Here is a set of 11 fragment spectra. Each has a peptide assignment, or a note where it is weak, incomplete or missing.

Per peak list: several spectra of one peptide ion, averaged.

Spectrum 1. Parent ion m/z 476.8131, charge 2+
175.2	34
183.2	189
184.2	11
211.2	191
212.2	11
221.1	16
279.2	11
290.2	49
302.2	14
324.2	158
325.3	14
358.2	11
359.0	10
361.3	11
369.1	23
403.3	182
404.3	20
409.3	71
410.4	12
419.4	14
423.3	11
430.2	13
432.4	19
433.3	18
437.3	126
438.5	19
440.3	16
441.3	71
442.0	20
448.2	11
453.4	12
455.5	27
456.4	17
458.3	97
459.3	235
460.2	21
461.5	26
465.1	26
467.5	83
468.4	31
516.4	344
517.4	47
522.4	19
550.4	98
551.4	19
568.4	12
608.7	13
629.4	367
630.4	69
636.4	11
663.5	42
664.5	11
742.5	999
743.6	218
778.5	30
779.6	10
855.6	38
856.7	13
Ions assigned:
  175.2 y1
  183.2 a2
  211.2 b2
  290.2 y2
  324.2 b3
  403.3 y3
  404.3 y3 M+1
  409.3 a4
  437.3 b4
  516.4 y4
  517.4 y4 M+1
  550.4 b5
  551.4 b5 M+1
  629.4 y5
  630.4 y5 M+1
  663.5 b6
  664.5 b6 M+1
  742.5 y6
  743.6 y6 M+1
  778.5 b7
  779.6 b7 M+1
  855.6 y7
  856.7 y7 M+1
First choice: PILILLDR
Estimated confidence: low
Other contenders: PILLLLDR, low
The I/L forms fit the peaks equally well.

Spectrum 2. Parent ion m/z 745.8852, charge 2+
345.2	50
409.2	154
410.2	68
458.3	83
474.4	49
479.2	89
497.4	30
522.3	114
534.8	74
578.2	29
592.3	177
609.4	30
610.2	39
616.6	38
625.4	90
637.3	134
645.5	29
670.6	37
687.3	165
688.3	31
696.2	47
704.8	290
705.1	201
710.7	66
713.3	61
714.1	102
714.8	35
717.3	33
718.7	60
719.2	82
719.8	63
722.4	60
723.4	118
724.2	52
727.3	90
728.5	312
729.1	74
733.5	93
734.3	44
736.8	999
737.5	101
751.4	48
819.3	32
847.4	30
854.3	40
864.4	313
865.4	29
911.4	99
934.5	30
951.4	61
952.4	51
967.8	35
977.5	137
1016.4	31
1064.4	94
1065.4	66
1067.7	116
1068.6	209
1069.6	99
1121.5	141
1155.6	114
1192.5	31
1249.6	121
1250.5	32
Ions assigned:
  409.2 y3 or b5-H2O
  522.3 y4
  609.4 b7-H2O
  625.4 y12 2+
  637.3 y5
  722.4 b8-H2O
  723.4 b8-NH3
  736.8 precursor-H2O 2+
  751.4 y6
  847.4 y7-NH3
  864.4 y7
  865.4 y7 M+1
  951.4 b10-H2O
  977.5 y8
  1064.4 y9
  1065.4 y9 M+1
  1121.5 y10
  1192.5 y11
  1249.6 y12
  1250.5 y12 M+1
First choice: QLGAGSLLNDLSM(ox)R
Estimated confidence: high

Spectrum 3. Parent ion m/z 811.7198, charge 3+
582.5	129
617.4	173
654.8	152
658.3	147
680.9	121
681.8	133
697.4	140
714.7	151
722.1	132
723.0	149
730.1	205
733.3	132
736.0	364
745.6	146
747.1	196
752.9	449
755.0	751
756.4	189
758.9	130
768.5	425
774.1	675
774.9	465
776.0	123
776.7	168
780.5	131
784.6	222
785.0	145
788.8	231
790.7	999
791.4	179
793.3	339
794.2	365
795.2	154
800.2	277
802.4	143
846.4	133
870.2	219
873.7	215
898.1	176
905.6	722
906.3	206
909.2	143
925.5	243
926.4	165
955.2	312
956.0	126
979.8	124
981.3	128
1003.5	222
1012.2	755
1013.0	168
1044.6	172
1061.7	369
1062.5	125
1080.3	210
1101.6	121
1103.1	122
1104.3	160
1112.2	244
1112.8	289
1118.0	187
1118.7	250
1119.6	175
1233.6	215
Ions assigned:
  617.4 y5 or y11 2+
  658.3 b12 2+
  755.0 y13 2+
  774.1 y21 3+
  846.4 y7
  870.2 y15 2+
  905.6 y16 2+
  909.2 b17 2+
  925.5 b9
  926.4 b9 M+1
  955.2 y17 2+
  1012.2 y18 2+
  1044.6 y9-NH3 or a10
  1061.7 y9 or y19 2+
  1101.6 y10-NH3
  1112.2 y20 2+
  1118.7 y10
  1119.6 y10 M+1
  1233.6 y11
First choice: IPTVNVADDM(ox)KDGTNNDVEIEK
Estimated confidence: high

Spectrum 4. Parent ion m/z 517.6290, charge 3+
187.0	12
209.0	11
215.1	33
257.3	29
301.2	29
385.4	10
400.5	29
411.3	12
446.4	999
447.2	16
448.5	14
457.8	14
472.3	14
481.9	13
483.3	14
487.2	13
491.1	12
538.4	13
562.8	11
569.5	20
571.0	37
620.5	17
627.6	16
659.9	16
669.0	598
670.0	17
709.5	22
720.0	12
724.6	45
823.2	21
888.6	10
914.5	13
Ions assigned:
  215.1 b2
  400.5 y6 2+
  446.4 y11 3+
  571.0 y9 2+
  669.0 y11 2+
First choice: LTPVLIDTC(cam)HILR
Estimated confidence: high

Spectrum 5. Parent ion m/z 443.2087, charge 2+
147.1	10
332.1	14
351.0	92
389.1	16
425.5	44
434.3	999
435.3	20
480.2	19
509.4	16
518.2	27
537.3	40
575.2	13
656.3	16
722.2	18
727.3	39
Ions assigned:
  147.1 y1
  351.0 y3 or y6 2+
  434.3 precursor-H2O 2+
  518.2 b5-NH3
  537.3 y5
First choice: QGYGEGFK
Estimated confidence: high

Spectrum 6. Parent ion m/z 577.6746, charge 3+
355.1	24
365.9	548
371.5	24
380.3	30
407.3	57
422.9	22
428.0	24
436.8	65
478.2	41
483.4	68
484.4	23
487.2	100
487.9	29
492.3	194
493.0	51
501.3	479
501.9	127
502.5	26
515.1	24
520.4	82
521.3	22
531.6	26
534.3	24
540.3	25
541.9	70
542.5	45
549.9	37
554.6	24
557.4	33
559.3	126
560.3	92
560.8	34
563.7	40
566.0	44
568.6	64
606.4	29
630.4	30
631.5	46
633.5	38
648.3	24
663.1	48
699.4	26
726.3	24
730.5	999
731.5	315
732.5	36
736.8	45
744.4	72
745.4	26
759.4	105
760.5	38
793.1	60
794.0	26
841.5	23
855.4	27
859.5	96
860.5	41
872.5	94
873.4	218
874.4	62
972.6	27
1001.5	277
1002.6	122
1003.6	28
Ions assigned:
  365.9 y6 2+
  407.3 y3
  436.8 b8 2+
  483.4 b5
  484.4 b5 M+1
  487.2 y8 2+
  492.3 b9-H2O 2+
  501.3 b9 2+
  520.4 y4
  521.3 y4 M+1
  630.4 b6
  633.5 y5
  730.5 y6
  731.5 y6 M+1
  759.4 b7
  760.5 b7 M+1
  859.5 y7
  860.5 y7 M+1
  872.5 b8
  972.6 y8
  1001.5 b9
  1002.6 b9 M+1
First choice: KPLGSFELEPILFLK
Estimated confidence: high

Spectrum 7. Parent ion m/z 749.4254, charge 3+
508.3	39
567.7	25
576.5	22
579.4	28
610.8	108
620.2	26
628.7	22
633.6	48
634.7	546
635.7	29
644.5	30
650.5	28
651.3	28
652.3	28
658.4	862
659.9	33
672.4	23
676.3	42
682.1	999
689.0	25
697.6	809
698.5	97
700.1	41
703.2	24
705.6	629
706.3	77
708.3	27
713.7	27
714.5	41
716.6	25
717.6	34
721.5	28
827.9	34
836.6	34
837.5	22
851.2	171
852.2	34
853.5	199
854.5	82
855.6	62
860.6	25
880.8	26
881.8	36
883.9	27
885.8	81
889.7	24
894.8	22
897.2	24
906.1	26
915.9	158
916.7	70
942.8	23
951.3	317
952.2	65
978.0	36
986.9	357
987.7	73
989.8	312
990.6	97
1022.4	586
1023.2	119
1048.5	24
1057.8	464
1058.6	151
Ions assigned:
  610.8 b16 3+
  634.7 b17 3+
  658.4 b18 3+
  682.1 b19 3+
  697.6 b12 2+
  705.6 b20 3+
  851.2 b15 2+
  853.5 y9
  854.5 y9 M+1
  915.9 b16 2+
  951.3 b17 2+
  986.9 b18 2+
  1022.4 b19 2+
  1057.8 b20 2+
First choice: IVRVGEQITRIQPPIEAAAAN
Estimated confidence: high

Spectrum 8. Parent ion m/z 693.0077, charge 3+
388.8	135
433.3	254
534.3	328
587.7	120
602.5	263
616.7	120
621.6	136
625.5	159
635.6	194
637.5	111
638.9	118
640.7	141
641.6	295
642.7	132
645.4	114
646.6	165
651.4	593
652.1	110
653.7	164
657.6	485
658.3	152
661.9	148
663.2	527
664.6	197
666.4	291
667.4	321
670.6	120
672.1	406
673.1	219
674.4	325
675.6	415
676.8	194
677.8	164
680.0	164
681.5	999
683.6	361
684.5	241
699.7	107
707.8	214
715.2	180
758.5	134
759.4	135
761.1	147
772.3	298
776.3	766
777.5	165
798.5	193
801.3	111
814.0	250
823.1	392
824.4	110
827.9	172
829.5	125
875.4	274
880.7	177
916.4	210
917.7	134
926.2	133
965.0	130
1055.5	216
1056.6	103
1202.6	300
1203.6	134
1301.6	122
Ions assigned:
  388.8 y7 2+
  433.3 y4
  534.3 y5
  625.5 y11 2+
  651.4 b11 2+
  663.2 y6
  707.8 b12 2+
  715.2 b6
  759.4 y7-NH3
  772.3 b13 2+
  776.3 y7
  814.0 b14-H2O 2+
  823.1 b14 2+
  875.4 y8
  1055.5 b9
  1056.6 b9 M+1
  1202.6 b10
  1203.6 b10 M+1
  1301.6 b11
First choice: LNDENEILNFVLETNDGK
Estimated confidence: fairly high

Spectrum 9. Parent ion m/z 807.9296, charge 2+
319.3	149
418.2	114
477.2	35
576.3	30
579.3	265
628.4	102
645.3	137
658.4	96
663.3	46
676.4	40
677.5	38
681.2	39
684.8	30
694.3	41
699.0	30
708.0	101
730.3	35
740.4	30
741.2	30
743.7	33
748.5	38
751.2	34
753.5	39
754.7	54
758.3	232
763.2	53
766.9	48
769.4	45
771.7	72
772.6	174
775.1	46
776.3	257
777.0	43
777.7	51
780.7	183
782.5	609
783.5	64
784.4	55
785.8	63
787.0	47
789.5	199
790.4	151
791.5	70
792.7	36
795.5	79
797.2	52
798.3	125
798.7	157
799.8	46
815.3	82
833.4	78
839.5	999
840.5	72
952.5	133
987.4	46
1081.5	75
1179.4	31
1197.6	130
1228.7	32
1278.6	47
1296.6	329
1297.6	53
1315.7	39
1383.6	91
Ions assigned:
  319.3 y3
  418.2 y4
  628.4 y6
  645.3 b6-H2O
  658.4 y13 2+
  663.3 b6
  708.0 y14 2+
  748.5 a7
  758.3 b7-H2O
  776.3 b7
  782.5 y8
  783.5 y8 M+1
  798.7 precursor-H2O 2+
  815.3 b8-H2O
  833.4 b8
  839.5 y9
  840.5 y9 M+1
  952.5 y10
  987.4 b10
  1081.5 y11
  1197.6 b12
  1228.7 y12
  1278.6 b13-H2O
  1296.6 b13
  1315.7 y13
  1383.6 b14
First choice: SIVSM(ox)EIGPGPIVSGR
Estimated confidence: high

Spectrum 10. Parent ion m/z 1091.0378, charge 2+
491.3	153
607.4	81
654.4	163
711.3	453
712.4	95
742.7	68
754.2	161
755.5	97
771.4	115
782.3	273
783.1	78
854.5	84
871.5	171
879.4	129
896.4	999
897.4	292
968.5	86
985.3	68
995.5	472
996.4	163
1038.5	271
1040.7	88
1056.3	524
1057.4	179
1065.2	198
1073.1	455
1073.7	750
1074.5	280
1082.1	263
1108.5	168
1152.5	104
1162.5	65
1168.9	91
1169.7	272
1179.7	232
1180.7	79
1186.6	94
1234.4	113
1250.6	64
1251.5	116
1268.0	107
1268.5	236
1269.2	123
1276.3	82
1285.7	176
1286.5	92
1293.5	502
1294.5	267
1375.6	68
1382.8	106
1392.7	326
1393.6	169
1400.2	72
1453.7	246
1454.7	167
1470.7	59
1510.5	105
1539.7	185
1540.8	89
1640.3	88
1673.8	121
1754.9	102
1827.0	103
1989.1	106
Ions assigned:
  491.3 y4
  654.4 y5
  711.3 y6
  712.4 y6 M+1
  771.4 b7-H2O
  782.3 y7
  871.5 b8-NH3
  879.4 y8-NH3
  896.4 y8
  897.4 y8 M+1
  985.3 b9-NH3
  995.5 y9
  996.4 y9 M+1
  1073.7 b10
  1074.5 b10 M+1
  1082.1 precursor-H2O 2+
  1108.5 y10
  1162.5 y11-NH3
  1179.7 y11
  1180.7 y11 M+1
  1186.6 b11
  1285.7 b12
  1286.5 b12 M+1
  1293.5 y12
  1294.5 y12 M+1
  1375.6 y13-NH3
  1382.8 b13-NH3
  1392.7 y13
  1393.6 y13 M+1
  1453.7 b14-NH3
  1454.7 b14-NH3 M+1
  1470.7 b14
  1539.7 y14
  1540.8 y14 M+1
  1673.8 b16-NH3
  1754.9 y16
First choice: QNLANTFVNALVNAGYSNDR
Estimated confidence: high

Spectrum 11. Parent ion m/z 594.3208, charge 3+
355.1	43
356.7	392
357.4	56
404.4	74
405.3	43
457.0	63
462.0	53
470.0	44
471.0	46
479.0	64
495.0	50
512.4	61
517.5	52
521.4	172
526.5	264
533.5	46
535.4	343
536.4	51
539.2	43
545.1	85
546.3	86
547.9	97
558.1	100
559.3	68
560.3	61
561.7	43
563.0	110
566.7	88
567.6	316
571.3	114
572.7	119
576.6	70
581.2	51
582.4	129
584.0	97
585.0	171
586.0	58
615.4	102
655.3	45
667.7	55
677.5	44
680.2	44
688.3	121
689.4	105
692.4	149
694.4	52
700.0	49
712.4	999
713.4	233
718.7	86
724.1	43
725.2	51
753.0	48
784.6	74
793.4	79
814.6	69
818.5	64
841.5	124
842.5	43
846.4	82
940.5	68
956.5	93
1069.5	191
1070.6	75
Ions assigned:
  356.7 y6 2+
  471.0 b8 2+
  495.0 y8 2+
  526.5 b9-H2O 2+
  535.4 b9 2+
  545.1 y9 2+
  584.0 b10 2+
  615.4 y5
  692.4 b6
  694.4 y6-H2O
  712.4 y6
  713.4 y6 M+1
  793.4 b7
  841.5 y7
  842.5 y7 M+1
  940.5 b8
  1069.5 b9
  1070.6 b9 M+1
First choice: LNTHLITFEPPLEEK
Estimated confidence: high

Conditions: Sample: Schizosaccharomyces pombe. Fragmented by CID. Expect fragment mass errors of up to 0.5 m/z.